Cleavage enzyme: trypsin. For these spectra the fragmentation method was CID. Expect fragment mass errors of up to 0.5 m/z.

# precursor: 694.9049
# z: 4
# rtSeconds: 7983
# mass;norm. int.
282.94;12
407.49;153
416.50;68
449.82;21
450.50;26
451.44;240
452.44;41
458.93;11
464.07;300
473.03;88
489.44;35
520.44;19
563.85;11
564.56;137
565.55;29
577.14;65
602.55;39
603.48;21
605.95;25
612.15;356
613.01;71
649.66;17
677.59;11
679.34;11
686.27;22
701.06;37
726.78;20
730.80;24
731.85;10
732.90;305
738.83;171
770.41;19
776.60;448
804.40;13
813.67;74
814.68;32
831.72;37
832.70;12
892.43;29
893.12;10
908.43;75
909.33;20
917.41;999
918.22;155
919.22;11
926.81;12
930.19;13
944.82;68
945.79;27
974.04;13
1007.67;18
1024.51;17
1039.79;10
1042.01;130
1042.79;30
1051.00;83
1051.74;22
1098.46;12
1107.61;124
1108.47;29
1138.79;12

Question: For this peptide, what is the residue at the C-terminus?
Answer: Lysine, symbol K.

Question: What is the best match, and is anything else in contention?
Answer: [TMTpro]-LALQTIPEDLDLRDDSLLK[TMTpro], almost certain

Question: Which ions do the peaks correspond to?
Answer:
mz,ion
917.41,y13²⁺
612.15,y13³⁺
451.44,y1
564.56,y2
473.03,b6²⁺
1051.00,b16²⁺
813.67,b5-H2O
944.82,b6
452.44,y1 M+1
602.55,b3
831.72,b5
489.44,b2
565.55,y2 M+1
892.43,b13²⁺
945.79,b6 M+1
603.48,b3 M+1
832.70,b5 M+1

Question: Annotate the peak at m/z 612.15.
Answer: m/z 612.15 is identified as y13³⁺, representing the last 13 residues (PEDLDLRDDSLLK), charge 3+.